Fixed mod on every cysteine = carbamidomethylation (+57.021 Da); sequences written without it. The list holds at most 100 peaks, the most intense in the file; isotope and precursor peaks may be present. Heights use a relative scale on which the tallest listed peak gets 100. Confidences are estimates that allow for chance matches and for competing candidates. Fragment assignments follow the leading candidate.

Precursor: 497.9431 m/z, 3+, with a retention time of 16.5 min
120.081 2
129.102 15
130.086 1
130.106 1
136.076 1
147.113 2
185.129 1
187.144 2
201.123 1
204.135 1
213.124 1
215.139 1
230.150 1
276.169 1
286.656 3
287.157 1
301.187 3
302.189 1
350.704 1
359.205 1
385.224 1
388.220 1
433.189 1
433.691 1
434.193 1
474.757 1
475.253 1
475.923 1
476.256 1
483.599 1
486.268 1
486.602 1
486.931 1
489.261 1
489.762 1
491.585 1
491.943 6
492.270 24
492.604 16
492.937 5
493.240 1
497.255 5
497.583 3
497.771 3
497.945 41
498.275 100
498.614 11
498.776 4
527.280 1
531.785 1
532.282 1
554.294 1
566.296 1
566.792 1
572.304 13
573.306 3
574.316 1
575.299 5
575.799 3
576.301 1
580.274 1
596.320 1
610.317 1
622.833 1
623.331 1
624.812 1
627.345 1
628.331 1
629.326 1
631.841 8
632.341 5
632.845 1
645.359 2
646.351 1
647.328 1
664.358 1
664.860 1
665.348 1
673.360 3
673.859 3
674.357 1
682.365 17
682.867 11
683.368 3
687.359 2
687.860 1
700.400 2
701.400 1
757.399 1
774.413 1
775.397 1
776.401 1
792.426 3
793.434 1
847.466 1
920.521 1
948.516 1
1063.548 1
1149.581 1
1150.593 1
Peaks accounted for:
| m/z | ion |
|---|---|
| 147.113 | y1 +K |
| 204.135 | y2 +G |
| 301.187 | y3 +P |
| 388.220 | y4 +S |
| 475.253 | y5 +S |
| 572.304 | y6 +P |
| 286.656 | y6^2+ |
| 700.400 | y7 +K |
| 350.704 | y7^2+ |
| 847.466 | y8 +F |
| 948.516 | y9 +T |
| 474.757 | y9^2+ |
| 531.785 | y10^2+ +N |
| 1149.581 | y11 +S |
| 575.299 | y11^2+ |
| 631.841 | y12^2+ +I |
| 682.365 | y13^2+ +T |
| 230.150 | b2 +KT |
| 645.359 | b6 |
| 792.426 | b7 +F |
| 920.521 | b8 +K |
| 596.320 | b11^2+ +PSS |
| 673.360 | b13^2+ +PG |
| 129.102 | y1-H2O |
| 130.086 | y1-NH3 |
| 554.294 | y6-H2O |
| 566.296 | y11-H2O^2+ |
| 622.833 | y12-H2O^2+ |
| 213.124 | b2-NH3 |
| 527.280 | b5-NH3 |
| 627.345 | b6-H2O |
| 628.331 | b6-NH3 |
| 774.413 | b7-H2O |
| 775.397 | b7-NH3 |
| 664.358 | b13-H2O^2+ |
| 491.943 | prec-H2O^3+ |
| 492.270 | prec-NH3^3+ |
| 497.945 | prec^3+ |
| 187.144 | internal TI-CO |
| 201.123 | internal IS |
| 215.139 | internal TI |
| 276.169 | internal FK |
| 120.081 | imm. F |
| 130.106 | y1-H2O 13C |
| 287.157 | y6^2+ 13C |
| 302.189 | y3 13C |
| 492.604 | prec-NH3^3+ 13C |
| 492.937 | prec-NH3^3+ 13C2 |
| 532.282 | y10^2+ 13C |
| 573.306 | y6 13C |
| 575.799 | y11^2+ 13C |
| 576.301 | y11^2+ 13C2 |
| 623.331 | y12-H2O^2+ 13C |
| 632.341 | y12^2+ 13C |
| 632.845 | y12^2+ 13C2 |
| 664.860 | b13-H2O^2+ 13C |
| 673.859 | b13^2+ 13C |
| 674.357 | b13^2+ 13C2 |
| 682.867 | y13^2+ 13C |
| 683.368 | y13^2+ 13C2 |
| 701.400 | y7 13C |
| 776.401 | b7-NH3 13C |
| 793.434 | b7 13C |
| 1150.593 | y11 13C |
Matches:
* KTISNTFKPSSPGK [0.99]
Bonds covered: 13 of 13 | Precursor neutral mass: 1490.807 Da | Order not shown by the fragments: none

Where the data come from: Recorded for this sample: run type: standard. Note that fragmentation was by HCD. These are synthetic peptides, not a digest.